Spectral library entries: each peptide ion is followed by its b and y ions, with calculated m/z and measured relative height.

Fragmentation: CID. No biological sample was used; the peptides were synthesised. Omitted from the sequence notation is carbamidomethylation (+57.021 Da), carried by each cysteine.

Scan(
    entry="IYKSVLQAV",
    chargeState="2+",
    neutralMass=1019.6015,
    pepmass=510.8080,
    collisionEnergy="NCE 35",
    m_z=[189.123, 246.644, 277.155, 317.182, 405.250, 416.750, 430.266, 452.269, 454.266, 492.282, 529.334, 591.350, 616.366, 704.434, 744.461, 832.493, 903.530, 907.525],
    abundance=[21.1, 2.8, 19.7, 14.1, 11.3, 14.1, 28.2, 100.0, 11.3, 95.8, 5.6, 21.1, 16.9, 33.8, 73.2, 50.7, 16.9, 8.5],
    annotation=["y2", "b4(2+)", "b2", "y3", "b3", "b7(2+)", "y4", "b8(2+)", "y8(2+)", "b4", "y5", "b5", "y6", "b6", "y7", "b7", "b8", "y8"]
)

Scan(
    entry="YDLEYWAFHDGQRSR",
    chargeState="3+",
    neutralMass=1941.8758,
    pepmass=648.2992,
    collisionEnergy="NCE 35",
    m_z=[279.098, 302.170, 359.683, 392.182, 428.213, 501.747, 521.224, 537.265, 603.332, 630.305, 684.288, 711.837, 776.358, 832.900, 841.373, 870.367, 890.414, 941.404, 1340.558],
    abundance=[14.0, 12.0, 3.0, 7.0, 6.0, 11.0, 10.0, 27.0, 6.0, 44.0, 6.0, 94.0, 66.0, 100.0, 2.0, 3.0, 35.0, 2.0, 3.0],
    annotation=["b2", "y5(2+)", "y6(2+)", "b3", "y7(2+)", "y8(2+)", "b4", "y9(2+)", "y5", "y10(2+)", "b5", "y11(2+)", "y12(2+)", "y13(2+)", "b13(2+)", "b6", "y14(2+)", "b7", "b10"]
)

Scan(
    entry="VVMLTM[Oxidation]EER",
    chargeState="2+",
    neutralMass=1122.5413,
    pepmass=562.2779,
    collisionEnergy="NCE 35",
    m_z=[175.119, 199.144, 304.162, 330.185, 433.204, 443.269, 463.210, 512.744, 544.316, 580.240, 681.287, 691.352, 794.371, 820.394, 925.412, 949.437, 1024.480],
    abundance=[3.0, 24.0, 7.0, 18.0, 7.0, 15.0, 95.0, 6.0, 18.0, 15.0, 56.0, 4.0, 43.0, 6.0, 100.0, 7.0, 1.0],
    annotation=["y1", "b2", "y2", "b3", "y3", "b4", "y7(2+)", "y8(2+)", "b5", "y4", "y5", "b6", "y6", "b7", "y7", "b8", "y8"]
)

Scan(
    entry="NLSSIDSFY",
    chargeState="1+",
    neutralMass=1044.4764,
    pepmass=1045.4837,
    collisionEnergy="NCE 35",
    m_z=[315.166, 329.150, 402.198, 416.182, 515.282, 531.209, 630.309, 644.293, 717.341, 731.325, 818.357, 864.410, 931.441],
    abundance=[1.0, 2.0, 4.0, 2.0, 8.0, 9.0, 16.0, 8.0, 19.0, 15.0, 17.0, 100.0, 3.0],
    annotation=["b3", "y2", "b4", "y3", "b5", "y4", "b6", "y5", "b7", "y6", "y7", "b8", "y8"]
)

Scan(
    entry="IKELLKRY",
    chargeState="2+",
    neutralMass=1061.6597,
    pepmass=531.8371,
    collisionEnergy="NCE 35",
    m_z=[182.081, 242.186, 338.182, 363.250, 371.229, 411.248, 441.300, 466.277, 475.295, 484.313, 579.361, 597.397, 692.445, 725.492, 821.488, 881.593],
    abundance=[33.3, 13.3, 16.7, 3.3, 10.0, 20.0, 100.0, 51.7, 63.3, 6.7, 8.3, 15.0, 16.7, 5.0, 60.0, 21.7],
    annotation=["y1", "b2", "y2", "b6(2+)", "b3", "y6(2+)", "b7(2+)", "y3", "y7(2+)", "b4", "y4", "b5", "y5", "b6", "y6", "b7"]
)

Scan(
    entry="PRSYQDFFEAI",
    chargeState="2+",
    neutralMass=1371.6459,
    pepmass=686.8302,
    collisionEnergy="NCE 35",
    m_z=[203.139, 254.161, 332.182, 341.193, 374.175, 447.709, 479.250, 504.257, 521.243, 585.764, 621.283, 626.318, 632.315, 747.342, 894.410, 1041.479, 1170.521, 1241.559],
    abundance=[2.0, 2.0, 2.0, 1.0, 1.0, 4.0, 3.0, 3.0, 10.0, 50.0, 100.0, 3.0, 12.0, 14.0, 24.0, 16.0, 14.0, 4.0],
    annotation=["y2", "b2", "y3", "b3", "b6(2+)", "b7(2+)", "y4", "b4", "b8(2+)", "b9(2+)", "b10(2+)", "y5", "b5", "b6", "b7", "b8", "b9", "b10"]
)

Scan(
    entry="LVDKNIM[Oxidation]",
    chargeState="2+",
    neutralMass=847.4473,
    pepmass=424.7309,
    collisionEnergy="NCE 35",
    m_z=[166.053, 213.160, 328.187, 368.189, 393.180, 521.275, 636.302, 683.409, 735.371],
    abundance=[3.0, 28.0, 2.0, 1.0, 6.0, 3.0, 100.0, 6.0, 5.0],
    annotation=["y1", "b2", "b3", "y6(2+)", "y3", "y4", "y5", "b6", "y6"]
)

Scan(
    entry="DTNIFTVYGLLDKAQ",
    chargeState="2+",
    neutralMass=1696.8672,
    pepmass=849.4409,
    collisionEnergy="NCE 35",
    m_z=[331.125, 346.208, 444.209, 461.235, 574.320, 591.277, 684.382, 687.404, 692.325, 741.404, 744.425, 776.406, 791.393, 907.488, 954.457, 1006.557, 1011.478, 1107.604, 1124.562, 1237.646, 1254.673, 1352.673, 1367.757, 1480.768, 1481.800, 1551.805],
    abundance=[7.0, 9.0, 19.0, 24.0, 36.0, 13.0, 3.0, 14.0, 14.0, 20.0, 65.0, 80.0, 29.0, 68.0, 27.0, 16.0, 10.0, 37.0, 28.0, 32.0, 43.0, 14.0, 3.0, 25.0, 23.0, 100.0],
    annotation=["b3", "y3", "b4", "y4", "y5", "b5", "y12(2+)", "y6", "b6", "y13(2+)", "y7", "b14(2+)", "b7", "y8", "b8", "y9", "b9", "y10", "b10", "b11", "y11", "b12", "y12", "b13", "y13", "b14"]
)

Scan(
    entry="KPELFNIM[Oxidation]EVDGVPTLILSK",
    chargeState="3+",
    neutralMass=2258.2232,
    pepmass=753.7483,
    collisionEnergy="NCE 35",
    m_z=[234.145, 347.229, 355.198, 386.252, 460.313, 468.282, 495.260, 559.781, 573.397, 609.315, 615.350, 635.866, 666.829, 674.445, 695.340, 709.384, 729.393, 744.874, 771.497, 793.400, 842.477, 843.924, 870.566, 896.482, 900.466, 927.587, 957.008, 989.512, 1013.550, 1017.545, 1042.614, 1057.066, 1118.555, 1141.683, 1270.725, 1488.740],
    abundance=[1.0, 4.0, 1.0, 12.0, 2.0, 4.0, 2.0, 9.0, 2.0, 21.0, 5.0, 2.0, 33.0, 3.0, 15.0, 4.0, 4.0, 30.0, 100.0, 2.0, 7.0, 4.0, 5.0, 4.0, 2.0, 20.0, 8.0, 4.0, 4.0, 5.0, 29.0, 1.0, 4.0, 3.0, 2.0, 4.0],
    annotation=["y2", "y3", "b3", "y7(2+)", "y4", "b4", "b8(2+)", "b9(2+)", "y5", "b10(2+)", "b5", "y12(2+)", "b11(2+)", "y6", "b12(2+)", "y13(2+)", "b6", "b13(2+)", "y7", "b14(2+)", "b7", "b15(2+)", "y8", "y16(2+)", "b16(2+)", "y9", "b17(2+)", "b8", "b18(2+)", "y18(2+)", "y10", "b19(2+)", "b9", "y11", "y12", "b13"]
)

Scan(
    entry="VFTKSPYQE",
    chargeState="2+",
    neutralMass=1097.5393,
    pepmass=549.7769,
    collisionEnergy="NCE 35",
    m_z=[238.647, 247.144, 276.119, 330.689, 348.192, 376.185, 412.221, 426.709, 439.182, 476.287, 500.243, 536.235, 563.319, 623.267, 660.372, 751.362, 823.435, 852.410, 951.493, 999.478],
    abundance=[3.0, 38.0, 6.0, 2.0, 12.0, 16.0, 5.0, 3.0, 2.0, 64.0, 7.0, 9.0, 6.0, 23.0, 3.0, 15.0, 16.0, 100.0, 11.0, 3.0],
    annotation=["b4(2+)", "b2", "y2", "b6(2+)", "b3", "y6(2+)", "b7(2+)", "y7(2+)", "y3", "b4", "y8(2+)", "y4", "b5", "y5", "b6", "y6", "b7", "y7", "b8", "y8"]
)

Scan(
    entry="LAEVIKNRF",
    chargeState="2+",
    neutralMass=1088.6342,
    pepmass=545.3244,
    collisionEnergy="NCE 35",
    m_z=[166.086, 185.128, 282.666, 314.171, 322.187, 327.713, 339.208, 384.734, 388.742, 413.239, 436.230, 453.264, 462.785, 488.782, 526.324, 564.325, 654.419, 677.409, 768.461, 776.478, 905.520, 924.562, 976.557],
    abundance=[4.0, 26.0, 1.0, 42.0, 8.0, 1.0, 7.0, 24.0, 21.0, 47.0, 61.0, 99.0, 60.0, 57.0, 18.0, 100.0, 2.0, 96.0, 4.0, 39.0, 23.0, 3.0, 3.0],
    annotation=["y1", "b2", "y4(2+)", "b3", "y2", "b6(2+)", "y5(2+)", "b7(2+)", "y6(2+)", "b4", "y3", "y7(2+)", "b8(2+)", "y8(2+)", "b5", "y4", "b6", "y5", "b7", "y6", "y7", "b8", "y8"]
)

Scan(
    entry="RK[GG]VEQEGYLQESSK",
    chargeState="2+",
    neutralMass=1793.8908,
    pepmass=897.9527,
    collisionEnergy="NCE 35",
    m_z=[321.177, 399.246, 450.219, 471.244, 498.315, 552.775, 578.278, 584.778, 609.317, 627.357, 673.347, 691.362, 698.833, 737.868, 755.416, 781.384, 819.902, 824.900, 854.425, 884.458, 911.447, 941.480, 1040.490, 1104.543, 1168.548, 1217.627, 1297.591, 1345.686, 1396.659, 1474.729, 1561.760, 1648.792],
    abundance=[28.0, 7.0, 23.0, 2.0, 8.0, 17.0, 17.0, 3.0, 10.0, 39.0, 25.0, 29.0, 11.0, 15.0, 42.0, 14.0, 4.0, 25.0, 32.0, 45.0, 35.0, 18.0, 19.0, 64.0, 12.0, 100.0, 19.0, 68.0, 4.0, 75.0, 22.0, 14.0],
    annotation=["y3", "b2", "y4", "b7(2+)", "b3", "b8(2+)", "y5", "y10(2+)", "b9(2+)", "b4", "b10(2+)", "y6", "y12(2+)", "b11(2+)", "b5", "b12(2+)", "y13(2+)", "b13(2+)", "y7", "b6", "y8", "b7", "y9", "b8", "y10", "b9", "y11", "b10", "y12", "b11", "b12", "b13"]
)

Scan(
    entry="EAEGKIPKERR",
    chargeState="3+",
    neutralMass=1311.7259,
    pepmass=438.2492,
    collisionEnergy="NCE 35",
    m_z=[399.751, 492.309, 556.830],
    abundance=[50.0, 100.0, 100.0],
    annotation=["y6(2+)", "y8(2+)", "y9(2+)"]
)

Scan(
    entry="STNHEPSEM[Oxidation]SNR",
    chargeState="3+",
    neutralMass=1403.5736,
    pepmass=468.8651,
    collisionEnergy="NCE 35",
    m_z=[175.119, 189.087, 262.118, 285.119, 289.162, 326.640, 333.646, 370.156, 376.194, 377.162, 418.682, 440.189, 441.683, 483.203, 515.201, 523.229, 551.733, 558.717, 569.231, 608.754, 615.738, 652.272, 659.278, 666.284, 739.304, 753.316, 836.357, 882.359],
    abundance=[4.1, 18.4, 16.3, 4.1, 10.2, 12.2, 10.2, 6.1, 67.3, 34.7, 51.0, 10.2, 97.9, 8.2, 28.6, 73.5, 10.2, 6.1, 30.6, 100.0, 2.0, 26.5, 12.2, 8.2, 6.1, 12.2, 4.1, 10.2],
    annotation=["y1", "b2", "y4(2+)", "b5(2+)", "y2", "y5(2+)", "b6(2+)", "y6(2+)", "y3", "b7(2+)", "y7(2+)", "b4", "b8(2+)", "y8(2+)", "b9(2+)", "y4", "y9(2+)", "b10(2+)", "b5", "y10(2+)", "b11(2+)", "y5", "y11(2+)", "b6", "y6", "b7", "y7", "b8"]
)